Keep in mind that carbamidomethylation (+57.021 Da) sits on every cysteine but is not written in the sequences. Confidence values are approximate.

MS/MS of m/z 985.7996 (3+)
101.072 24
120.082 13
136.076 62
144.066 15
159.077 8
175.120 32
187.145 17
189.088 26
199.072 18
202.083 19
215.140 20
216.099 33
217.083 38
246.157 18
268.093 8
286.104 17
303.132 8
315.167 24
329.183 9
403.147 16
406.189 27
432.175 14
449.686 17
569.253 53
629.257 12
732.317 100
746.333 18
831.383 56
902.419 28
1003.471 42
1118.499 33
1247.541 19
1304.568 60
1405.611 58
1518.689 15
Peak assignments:
  175.120 y1
  246.157 y2
  406.189 y3
  569.253 y4
  732.317 y5
  831.383 y6
  902.419 y7
  1003.471 y8
  1118.499 y9
  1247.541 y10
  1518.689 y13
  217.083 b2
  199.072 b2-H2O
  286.104 b3-H2O
  189.088 a2
  329.183 SLQ internal
  101.072 Q immonium
  120.082 F immonium
  136.076 Y immonium
Best candidate: DTSKDQFSLQLSSVTAEDTAVYYCAR
Estimated confidence: fairly confident, 90%
Also possible: -
Modifications: only the fixed ones
Molecular formula: C126H195N33O47S
Explained intensity: 64%
Observed mass: 2954.377 Da
Stretches of unproven order: D1-T2, S3-S13, V14-A16

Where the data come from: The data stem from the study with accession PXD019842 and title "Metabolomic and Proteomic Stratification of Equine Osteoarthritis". Species: Equus caballus. Recorded for this sample: material: synovial fluid; extract: ProteoMiner depleted. The proteins were cleaved with trypsin. Instrument | Q Exactive.